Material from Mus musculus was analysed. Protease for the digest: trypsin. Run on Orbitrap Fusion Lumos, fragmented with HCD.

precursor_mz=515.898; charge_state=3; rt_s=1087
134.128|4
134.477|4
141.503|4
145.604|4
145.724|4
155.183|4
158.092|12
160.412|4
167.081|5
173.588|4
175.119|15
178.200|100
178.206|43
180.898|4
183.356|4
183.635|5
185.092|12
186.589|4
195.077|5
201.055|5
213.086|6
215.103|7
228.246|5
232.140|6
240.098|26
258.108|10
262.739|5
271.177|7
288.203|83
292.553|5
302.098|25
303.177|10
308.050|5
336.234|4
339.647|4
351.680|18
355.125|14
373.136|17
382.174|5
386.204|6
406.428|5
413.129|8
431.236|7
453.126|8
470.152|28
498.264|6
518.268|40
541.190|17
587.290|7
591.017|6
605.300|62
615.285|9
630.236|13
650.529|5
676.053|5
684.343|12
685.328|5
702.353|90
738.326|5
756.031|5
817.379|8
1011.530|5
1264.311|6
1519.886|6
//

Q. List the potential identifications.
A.
- EQDDAAVDPSSQAGR [99%]

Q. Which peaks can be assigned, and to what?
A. y1-NH3 at 158.092, internal PS-H2O at 167.081, y1 at 175.119, internal PS at 185.092, internal DP at 213.086, internal VD at 215.103, y2 at 232.140, b2-H2O at 240.098, b2 at 258.108, internal DDA at 302.098, y3 at 303.177, y7++ at 351.680, b3-H2O at 355.125, b3 at 373.136, y4 at 431.236, b4-H2O at 470.152, y5 at 518.268, b5-H2O at 541.190, y6-H2O at 587.290, y6 at 605.300, b6 at 630.236, y7-H2O at 684.343, y7-NH3 at 685.328, y7 at 702.353, y8 at 817.379

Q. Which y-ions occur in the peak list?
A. y1, y2, y3, y4, y5, y6, y7 and y8.

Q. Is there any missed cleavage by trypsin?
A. The peptide contains none.